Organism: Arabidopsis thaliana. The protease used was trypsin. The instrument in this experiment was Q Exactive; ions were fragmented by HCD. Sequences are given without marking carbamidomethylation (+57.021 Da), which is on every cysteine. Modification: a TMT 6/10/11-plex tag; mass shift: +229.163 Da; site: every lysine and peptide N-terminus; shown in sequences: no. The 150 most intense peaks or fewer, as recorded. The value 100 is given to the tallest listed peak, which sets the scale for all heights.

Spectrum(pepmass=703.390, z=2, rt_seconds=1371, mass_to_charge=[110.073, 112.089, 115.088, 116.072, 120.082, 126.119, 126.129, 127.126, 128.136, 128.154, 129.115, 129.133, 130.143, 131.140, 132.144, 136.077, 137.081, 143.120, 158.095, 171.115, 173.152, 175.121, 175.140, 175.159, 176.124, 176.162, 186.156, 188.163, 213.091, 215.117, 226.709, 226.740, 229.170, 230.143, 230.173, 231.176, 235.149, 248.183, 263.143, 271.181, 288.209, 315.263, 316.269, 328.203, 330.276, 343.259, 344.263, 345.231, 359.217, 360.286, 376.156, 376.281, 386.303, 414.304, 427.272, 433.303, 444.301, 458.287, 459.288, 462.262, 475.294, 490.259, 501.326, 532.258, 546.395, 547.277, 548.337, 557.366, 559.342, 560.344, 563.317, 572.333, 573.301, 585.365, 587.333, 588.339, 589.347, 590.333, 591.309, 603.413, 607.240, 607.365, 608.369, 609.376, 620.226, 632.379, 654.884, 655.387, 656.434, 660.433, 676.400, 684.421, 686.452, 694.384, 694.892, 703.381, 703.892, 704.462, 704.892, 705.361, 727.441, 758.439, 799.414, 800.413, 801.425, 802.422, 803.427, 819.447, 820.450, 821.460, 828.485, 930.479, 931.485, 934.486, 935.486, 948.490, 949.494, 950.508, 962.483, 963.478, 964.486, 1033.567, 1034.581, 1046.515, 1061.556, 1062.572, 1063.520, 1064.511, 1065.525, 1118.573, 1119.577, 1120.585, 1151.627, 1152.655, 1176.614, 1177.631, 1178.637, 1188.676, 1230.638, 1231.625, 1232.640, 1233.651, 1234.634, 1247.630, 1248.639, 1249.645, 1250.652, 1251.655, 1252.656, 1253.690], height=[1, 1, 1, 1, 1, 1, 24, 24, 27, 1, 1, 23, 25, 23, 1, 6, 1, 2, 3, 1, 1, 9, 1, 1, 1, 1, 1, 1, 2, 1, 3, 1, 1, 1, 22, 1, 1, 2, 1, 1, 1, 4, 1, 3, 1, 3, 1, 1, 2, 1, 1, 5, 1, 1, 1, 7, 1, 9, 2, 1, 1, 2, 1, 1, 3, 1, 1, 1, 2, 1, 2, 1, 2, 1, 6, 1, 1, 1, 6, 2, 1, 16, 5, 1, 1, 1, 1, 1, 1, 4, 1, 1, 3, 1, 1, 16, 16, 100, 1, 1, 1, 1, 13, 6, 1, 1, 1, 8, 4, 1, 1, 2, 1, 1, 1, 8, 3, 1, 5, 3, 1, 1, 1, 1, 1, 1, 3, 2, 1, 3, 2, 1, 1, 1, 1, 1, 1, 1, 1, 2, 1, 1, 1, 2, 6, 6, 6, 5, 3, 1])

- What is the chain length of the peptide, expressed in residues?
  It contains 10 residues.

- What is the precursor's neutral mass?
  In daltons, 1404.765, from (m/z − 1.00728) × 2.

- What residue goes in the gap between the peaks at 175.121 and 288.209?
  The gap amounts to 113.088; the matching residue is leucine or isoleucine (L/I) at residue mass 113.084.

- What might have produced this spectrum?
  IDEPDYVGIR (firm, 99%)

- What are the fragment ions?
  112.09 imm(R-NH3)
126.12 tag reporter
126.13 tag reporter
127.13 tag reporter
128.14 tag reporter
129.12 imm(R)
129.13 tag reporter
130.14 tag reporter
131.14 tag reporter
132.14 tag reporter 13C
136.08 imm(Y)
137.08 imm(Y) 13C
143.12 int GI-CO
158.10 y1-NH3
171.12 int GI
175.12 y1
176.12 y1 13C
213.09 int PD
230.17 whole tag
231.18 whole tag 13C
235.15 int YV-CO
263.14 int YV
271.18 y2-NH3
288.21 y2
315.26 a1
316.27 a1 13C
328.20 y3-NH3
343.26 b1
344.26 b1 13C
345.23 y3
376.16 int PDY
427.27 y4-NH3
444.30 y4
458.29 b2
459.29 b2 13C
559.34 a3
560.34 a3 13C
587.33 b3
588.34 b3 13C
589.35 b3 13C2
590.33 y5-NH3
607.37 y5
608.37 y5 13C
609.38 y5 13C2
694.38 precursor-H2O 2+
694.89 precursor-H2O 2+ 13C
703.38 precursor 2+
703.89 precursor 2+ 13C
705.36 y6-NH3
799.41 b5
800.41 b5 13C
801.43 b5 13C2
802.42 b5 13C3
819.45 y7
820.45 y7 13C
821.46 y7 13C2
930.48 y8-H2O
931.49 y8-H2O 13C
934.49 a6
935.49 a6 13C
948.49 y8
949.49 y8 13C
950.51 y8 13C2
962.48 b6
963.48 b6 13C
964.49 b6 13C2
1033.57 a7
1034.58 a7 13C
1061.56 b7
1062.57 b7 13C
1063.52 y9
1064.51 y9 13C
1065.53 y9 13C2
1118.57 b8
1119.58 b8 13C
1120.59 b8 13C2

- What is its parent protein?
  Similarity to unknown protein (Q9LU52), residues 115 to 124; the same sequence is also encoded elsewhere (other genes: 2).

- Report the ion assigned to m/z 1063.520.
  m/z: 1063.520 | Ion: y9 | Description: the last 9 residues (DEPDYVGIR), charge 1+

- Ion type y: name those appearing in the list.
  y1, y2, y3, y4, y5, y7, y8 and y9.

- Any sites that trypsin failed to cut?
  Missed cleavages: none.